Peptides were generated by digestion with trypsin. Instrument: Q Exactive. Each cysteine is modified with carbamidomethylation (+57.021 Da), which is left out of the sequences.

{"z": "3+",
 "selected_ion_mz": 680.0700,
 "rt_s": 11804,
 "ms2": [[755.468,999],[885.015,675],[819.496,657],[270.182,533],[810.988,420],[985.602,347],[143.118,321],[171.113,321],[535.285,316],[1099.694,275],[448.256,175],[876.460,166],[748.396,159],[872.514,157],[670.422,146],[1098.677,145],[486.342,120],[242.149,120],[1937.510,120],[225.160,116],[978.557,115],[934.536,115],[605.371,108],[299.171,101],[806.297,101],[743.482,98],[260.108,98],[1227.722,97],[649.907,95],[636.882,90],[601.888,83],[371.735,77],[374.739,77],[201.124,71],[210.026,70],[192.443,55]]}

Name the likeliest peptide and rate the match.
GLVMQGLLQLLEKEVVLR (fairly high)

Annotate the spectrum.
{"486.342": "y4", "743.482": "y6", "872.514": "y7", "985.602": "y8", "1098.677": "y9", "670.422": "y11^2+", "755.468": "y13^2+", "819.496": "y14^2+", "885.015": "y15^2+", "171.113": "b2", "270.182": "b3", "605.371": "y10-NH3^2+", "810.988": "y14-NH3^2+", "143.118": "a2", "242.149": "LQ internal", "260.108": "MQ internal", "299.171": "QGL internal"}

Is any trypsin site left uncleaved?
Yes, 1: after K13.

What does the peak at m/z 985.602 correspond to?
Assignment for m/z 985.602: y8, i.e. the last 8 residues (LEKEVVLR), charge 1+.